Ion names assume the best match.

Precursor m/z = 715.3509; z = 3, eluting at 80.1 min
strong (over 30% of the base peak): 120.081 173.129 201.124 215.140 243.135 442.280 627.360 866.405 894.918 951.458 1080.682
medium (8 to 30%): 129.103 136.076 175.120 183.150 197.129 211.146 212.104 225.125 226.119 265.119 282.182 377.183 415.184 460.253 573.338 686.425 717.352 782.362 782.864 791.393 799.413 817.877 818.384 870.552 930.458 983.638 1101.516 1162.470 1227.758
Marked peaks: none made
Matches: no confident match
Neutral mass: 2143.031 Da

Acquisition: The proteins underwent trypsin digestion. Frag. method: HCD.